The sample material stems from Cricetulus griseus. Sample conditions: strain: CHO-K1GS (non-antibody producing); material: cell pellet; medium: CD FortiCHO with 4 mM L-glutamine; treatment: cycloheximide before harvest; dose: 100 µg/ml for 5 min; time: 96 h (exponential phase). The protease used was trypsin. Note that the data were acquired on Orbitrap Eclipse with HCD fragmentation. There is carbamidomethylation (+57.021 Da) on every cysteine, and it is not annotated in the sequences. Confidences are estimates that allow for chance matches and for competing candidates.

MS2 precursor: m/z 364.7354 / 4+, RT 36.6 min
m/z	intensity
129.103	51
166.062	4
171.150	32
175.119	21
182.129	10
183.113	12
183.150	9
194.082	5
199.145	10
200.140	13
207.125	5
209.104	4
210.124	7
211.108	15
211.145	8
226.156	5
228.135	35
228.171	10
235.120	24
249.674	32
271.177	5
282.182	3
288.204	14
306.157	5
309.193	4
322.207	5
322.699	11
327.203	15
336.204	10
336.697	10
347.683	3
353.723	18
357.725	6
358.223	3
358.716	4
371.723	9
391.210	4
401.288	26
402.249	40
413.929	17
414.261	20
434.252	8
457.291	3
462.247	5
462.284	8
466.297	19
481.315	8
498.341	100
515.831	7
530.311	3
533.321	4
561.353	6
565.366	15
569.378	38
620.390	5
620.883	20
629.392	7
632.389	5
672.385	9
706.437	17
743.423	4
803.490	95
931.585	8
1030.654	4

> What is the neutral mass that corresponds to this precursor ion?
The expression (m/z − 1.00728) × 4 evaluates to 1454.912 Da.

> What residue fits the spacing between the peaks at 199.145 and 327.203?
The difference is 128.058, which corresponds to glutamine (Q), residue mass 128.059.

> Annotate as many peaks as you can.
175.119 -> y1 +R, 288.204 -> y2 +I, 401.288 -> y3 +L, 498.341 -> y4 +P, 249.674 -> y4^2, 569.378 -> y5 +A, 706.437 -> y6 +H, 353.723 -> y6^2, 803.490 -> y7 +P, 402.249 -> y7^2, 931.585 -> y8 +K, 466.297 -> y8^2, 1030.654 -> y9 +V, 515.831 -> y9^2, 565.366 -> y10^2 +V, 629.392 -> y11^2 +Q, 199.145 -> b2 +VV, 327.203 -> b3 +Q, 271.177 -> y2-NH3, 481.315 -> y4-NH3, 620.883 -> y11-NH3^2, 309.193 -> b3-H2O, 171.150 -> a2, 183.150 -> PL-CO internal, 200.140 -> VQ-CO internal, 207.125 -> PH-CO internal, 209.104 -> HA internal, 211.145 -> PL internal, 226.156 -> KP internal, 228.135 -> VQ internal, 228.171 -> VK internal, 235.120 -> PH internal, 282.182 -> APL internal, 306.157 -> PHA internal, 434.252 -> KPHA internal, 462.284 -> VKPH internal

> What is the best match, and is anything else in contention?
#1 VVQVVKPHAPLIR (firm)

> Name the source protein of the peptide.
28S ribosomal protein S36, mitochondrial (Kgd4, A0A8C2MFV4), residues 12 to 24.

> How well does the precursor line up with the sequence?
The theoretical m/z is 364.7344, which gives an error of +2.7 ppm.

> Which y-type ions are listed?
y1, y2, y3, y4, y5, y6, y7, y8, y9, y10 and y11.

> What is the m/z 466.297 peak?
Ion y8^2 is the peak at m/z 466.297: the last 8 residues (KPHAPLIR), charge 2+.